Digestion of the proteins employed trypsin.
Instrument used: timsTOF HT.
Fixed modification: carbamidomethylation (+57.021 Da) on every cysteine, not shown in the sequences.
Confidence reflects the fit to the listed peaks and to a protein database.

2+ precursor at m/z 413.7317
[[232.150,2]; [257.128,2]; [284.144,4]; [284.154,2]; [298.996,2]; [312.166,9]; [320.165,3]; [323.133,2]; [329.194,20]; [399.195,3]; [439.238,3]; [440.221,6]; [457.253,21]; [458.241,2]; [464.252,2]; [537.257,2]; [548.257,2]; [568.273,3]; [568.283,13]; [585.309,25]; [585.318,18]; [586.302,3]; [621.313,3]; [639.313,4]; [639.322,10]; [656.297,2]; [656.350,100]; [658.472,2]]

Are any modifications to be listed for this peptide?
None.

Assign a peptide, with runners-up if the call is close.
AVAQQPGR (99%)

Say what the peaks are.
312.166: y3-NH3+, 320.165: y6-NH3++, 329.194: y3+, 439.238: y4-H2O+, 440.221: y4-NH3+, 457.253: y4+, 568.283: y5-NH3+, 585.309: y5+, 639.322: y6-NH3+, 656.350: y6+

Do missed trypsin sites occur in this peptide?
There are none.

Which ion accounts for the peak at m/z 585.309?
It is y5+ at m/z 585.309: the last 5 residues (QQPGR), charge 1+.

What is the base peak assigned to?
At m/z 656.350 the ion is y6+, which denotes the last 6 residues (AQQPGR), charge 1+.

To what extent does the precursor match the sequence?
That is an error of +3.8 ppm, since the calculated m/z is 413.7301.